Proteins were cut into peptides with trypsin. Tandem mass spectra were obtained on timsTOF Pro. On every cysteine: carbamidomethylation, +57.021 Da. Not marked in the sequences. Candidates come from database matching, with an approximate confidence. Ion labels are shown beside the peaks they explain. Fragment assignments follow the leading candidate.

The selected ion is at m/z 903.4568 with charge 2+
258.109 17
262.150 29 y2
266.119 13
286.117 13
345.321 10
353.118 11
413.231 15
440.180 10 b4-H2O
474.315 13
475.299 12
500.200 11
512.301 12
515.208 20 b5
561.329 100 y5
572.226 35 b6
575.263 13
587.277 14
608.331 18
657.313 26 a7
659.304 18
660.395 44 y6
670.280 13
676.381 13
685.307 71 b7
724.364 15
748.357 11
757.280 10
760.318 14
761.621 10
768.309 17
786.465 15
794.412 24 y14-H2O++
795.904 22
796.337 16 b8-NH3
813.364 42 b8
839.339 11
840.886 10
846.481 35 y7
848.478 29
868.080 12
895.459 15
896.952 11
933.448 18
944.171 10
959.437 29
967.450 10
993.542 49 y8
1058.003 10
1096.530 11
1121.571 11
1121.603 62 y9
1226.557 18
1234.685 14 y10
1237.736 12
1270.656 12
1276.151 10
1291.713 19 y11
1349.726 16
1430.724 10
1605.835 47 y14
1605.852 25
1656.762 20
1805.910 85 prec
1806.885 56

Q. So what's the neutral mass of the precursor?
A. 1804.899 Da, where the mass equals 2 times (m/z − 1.00728).

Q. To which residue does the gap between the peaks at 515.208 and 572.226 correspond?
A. The peaks are 57.018 apart, matching glycine (G) with residue mass 57.021.

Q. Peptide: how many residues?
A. The peptide has 16 residues.

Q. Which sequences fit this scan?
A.
1. AEQEGGLQFWVSLVSR	0.99